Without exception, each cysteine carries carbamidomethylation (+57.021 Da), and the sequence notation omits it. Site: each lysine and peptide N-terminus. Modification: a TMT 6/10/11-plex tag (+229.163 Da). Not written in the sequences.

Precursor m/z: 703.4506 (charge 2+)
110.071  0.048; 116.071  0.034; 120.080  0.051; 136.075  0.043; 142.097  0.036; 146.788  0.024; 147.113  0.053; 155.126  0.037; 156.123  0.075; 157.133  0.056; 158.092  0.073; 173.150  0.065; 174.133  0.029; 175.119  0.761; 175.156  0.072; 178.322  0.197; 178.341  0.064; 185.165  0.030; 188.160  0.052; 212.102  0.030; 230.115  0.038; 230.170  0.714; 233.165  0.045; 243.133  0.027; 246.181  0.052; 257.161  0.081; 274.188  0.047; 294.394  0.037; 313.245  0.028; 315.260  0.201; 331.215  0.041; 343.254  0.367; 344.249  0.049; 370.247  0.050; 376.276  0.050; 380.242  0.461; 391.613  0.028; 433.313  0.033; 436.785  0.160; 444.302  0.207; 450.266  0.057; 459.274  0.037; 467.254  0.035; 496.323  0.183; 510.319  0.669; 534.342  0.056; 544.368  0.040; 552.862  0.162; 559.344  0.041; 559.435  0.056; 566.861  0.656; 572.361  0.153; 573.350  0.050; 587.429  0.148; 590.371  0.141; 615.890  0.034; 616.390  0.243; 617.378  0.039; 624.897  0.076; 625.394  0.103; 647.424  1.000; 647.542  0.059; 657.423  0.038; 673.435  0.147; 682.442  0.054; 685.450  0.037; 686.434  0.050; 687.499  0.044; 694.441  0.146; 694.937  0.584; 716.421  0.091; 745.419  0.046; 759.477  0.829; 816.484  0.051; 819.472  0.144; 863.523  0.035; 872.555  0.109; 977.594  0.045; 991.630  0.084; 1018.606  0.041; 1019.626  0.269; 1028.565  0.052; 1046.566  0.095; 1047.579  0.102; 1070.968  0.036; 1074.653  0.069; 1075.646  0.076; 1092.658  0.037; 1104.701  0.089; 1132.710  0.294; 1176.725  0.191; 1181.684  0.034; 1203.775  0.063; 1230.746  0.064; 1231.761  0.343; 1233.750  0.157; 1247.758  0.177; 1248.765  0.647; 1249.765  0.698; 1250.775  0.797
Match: KGDIFLVR (firm)
Formula: C60[13C]8H114N14[15N]2O15 | Theoretical neutral mass: 1404.8859 Da | Mass error: +0.6 ppm | Backbone bonds with an ion: 6 of 7 | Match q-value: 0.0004 | Protein's organism: Homo sapiens | Order not fixed by the main ion series: G2-D3
Annotation: 120.08 [immonium F], 158.09 [y1-NH3], 175.12 [y1], 230.17 [whole tag], 257.16 [y2-NH3], 274.19 [y2], 370.25 [y3-NH3], 436.79 [b4 2+], 510.32 [b5 2+], 534.34 [y4], 559.44 [a1], 566.86 [b6 2+], 587.43 [b1], 616.39 [b7 2+], 647.42 [y5], 694.44 [parent-H2O 2+], 694.94 [parent-NH3 2+], 745.42 [y6-NH3], 759.48 [b3], 819.47 [y7], 872.56 [b4], 991.63 [a5], 1019.63 [b5], 1132.71 [b6]

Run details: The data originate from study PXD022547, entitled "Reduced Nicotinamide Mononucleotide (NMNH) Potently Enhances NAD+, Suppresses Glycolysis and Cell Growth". Sample organism: Homo sapiens. Sample details: material: cultured cells. Cleavage enzyme: trypsin. Spectra were acquired by HCD fragmentation; the instrument was Orbitrap Fusion Lumos.